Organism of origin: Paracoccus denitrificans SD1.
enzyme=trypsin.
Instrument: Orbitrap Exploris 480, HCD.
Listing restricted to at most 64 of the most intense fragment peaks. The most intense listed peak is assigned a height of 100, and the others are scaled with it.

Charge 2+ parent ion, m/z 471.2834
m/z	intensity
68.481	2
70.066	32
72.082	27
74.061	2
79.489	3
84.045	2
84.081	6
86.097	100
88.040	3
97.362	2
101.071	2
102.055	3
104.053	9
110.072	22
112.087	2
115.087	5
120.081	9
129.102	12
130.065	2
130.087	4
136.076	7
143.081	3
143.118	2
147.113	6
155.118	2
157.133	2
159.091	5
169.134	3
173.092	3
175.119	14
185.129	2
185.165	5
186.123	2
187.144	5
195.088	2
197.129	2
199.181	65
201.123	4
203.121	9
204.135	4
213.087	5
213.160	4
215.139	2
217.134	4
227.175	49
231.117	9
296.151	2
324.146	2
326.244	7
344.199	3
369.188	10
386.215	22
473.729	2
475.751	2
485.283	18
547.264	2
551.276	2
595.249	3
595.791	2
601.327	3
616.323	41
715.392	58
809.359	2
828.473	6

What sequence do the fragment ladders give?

The precursor has m/z 471.2834 and charge 2+, which gives a neutral mass of 940.552 Da.

y series from the C-terminal end, starting value H2O + H+ (19.018):
y1 175.119: +156.101 = R
y3 386.215: +211.096 = a gap that fits N + P (order open)
y4 485.283: +99.068 = V
y5 616.323: +131.040 = M
y6 715.392: +99.069 = V
y7 828.473: +113.081 = L/I
The whole peptide (MH+) lies 113.09 above the last y ion, matching L/I

The b ions, taken from the N-terminus, build up from a proton (1.007):
b2 227.175: +226.168 = a mass that would fit L/I + L/I
b3 326.244: +99.069 = V

Sequence with mass gaps: LLVMV{211.096}R. I and L are not distinguished.

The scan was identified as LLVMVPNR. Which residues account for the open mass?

PN accounts for the 211.096 gap (calc. 211.096).
Peptide mass: 940.553 Da (calculated).

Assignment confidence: 99%
Fragment annotation: 86.10: imm(L/I); 199.18: a2; 715.39: y6; 227.18: b2; 616.32: y5; 70.07: imm(P); 72.08: imm(V); 386.22: y3; 485.28: y4; 175.12: y1; 369.19: y3-NH3; 203.12: internal-VM-CO; 104.05: imm(M); 231.12: internal-VM; 326.24: b3; 828.47: y7; 185.17: internal-LV-CO; 213.16: internal-LV; 344.20: internal-LVM; 169.13: internal-VP-CO; 112.09: imm(R-NH3); 197.13: internal-VP